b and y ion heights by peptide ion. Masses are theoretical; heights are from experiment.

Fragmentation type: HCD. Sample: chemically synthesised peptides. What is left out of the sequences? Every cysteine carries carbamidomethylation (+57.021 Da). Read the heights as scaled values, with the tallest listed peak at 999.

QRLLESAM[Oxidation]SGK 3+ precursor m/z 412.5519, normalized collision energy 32
143.09	30	b2^2+
147.11	260	y1
199.63	70	b3^2+
204.13	370	y2
219.60	20	y4^2+
255.12	60	y5^2+
256.17	20	b4^2+
285.17	679	b2
291.17	759	y3
298.64	50	y6^2+
320.69	50	b5^2+
398.25	999	b3
438.20	539	y4
509.24	390	y5
511.34	829	b4
554.29	30	y10^2+
596.27	729	y6
640.38	370	b5
725.31	180	y7
727.41	110	b6
798.45	50	b7
951.48	20	y9

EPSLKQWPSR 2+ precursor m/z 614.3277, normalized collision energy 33
175.12	180	y1
227.10	30	b2
262.15	60	y2
314.13	30	b3
359.20	779	y3
401.22	170	y6^2+
427.22	20	b4
457.76	70	y7^2+
501.28	180	y8^2+
527.27	20	b9^2+
545.28	829	y4
549.81	519	y9^2+
555.31	20	b5
673.34	999	y5
683.37	20	b6
801.44	629	y6
869.45	10	b7
914.52	150	y7
966.50	10	b8
1001.55	300	y8
1098.61	20	y9

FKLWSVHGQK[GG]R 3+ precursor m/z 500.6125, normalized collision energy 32
175.12	70	y1
276.17	180	b2
370.20	460	y5^2+
389.25	100	b3
417.26	40	y2
419.74	110	y6^2+
463.25	350	y7^2+
545.32	90	y3
556.29	669	y8^2+
602.34	749	y4
612.83	999	y9^2+
662.37	20	b5
676.88	250	y10^2+
739.40	559	y5
761.43	20	b6
838.46	130	y6
925.50	390	y7
1111.58	50	y8

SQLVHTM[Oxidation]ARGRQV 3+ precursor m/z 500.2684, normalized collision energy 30
216.10	709	b2
329.18	270	b3
417.22	20	y7^2+
428.25	30	b4
459.27	20	y4
467.75	170	y8^2+
536.28	689	y9^2+
565.31	10	b5
585.81	779	y10^2+
642.35	999	y11^2+

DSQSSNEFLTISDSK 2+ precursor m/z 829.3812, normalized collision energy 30
147.11	70	y1
203.07	130	b2
234.14	370	y2
331.12	190	b3
349.17	150	y3
418.16	180	b4
436.20	999	y4
505.19	20	b5
549.29	380	y5
619.23	10	b6
650.34	789	y6
728.35	40	y13^2+
748.27	110	b7
763.42	430	y7
895.34	40	b8
910.49	539	y8
1008.43	30	b9
1039.53	260	y9
1153.57	350	y10
1240.61	440	y11
1327.64	629	y12
1455.70	10	y13

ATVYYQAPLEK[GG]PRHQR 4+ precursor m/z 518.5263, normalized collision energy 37
173.09	90	b2
175.12	140	y1
272.16	20	b3
303.18	20	y2
347.20	30	y5^2+
425.57	80	y9^3+
435.22	50	b4
440.24	50	y3
468.27	180	y6^2+
532.79	150	y7^2+
589.33	210	y8^2+
598.29	30	b5
637.86	999	y9^2+
673.38	350	y10^2+
693.39	20	y5
737.41	180	y11^2+
818.94	150	y12^2+
900.47	40	y13^2+

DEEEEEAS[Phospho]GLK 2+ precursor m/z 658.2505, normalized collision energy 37
147.11	390	y1
245.08	999	b2
317.22	210	y3
374.12	140	b3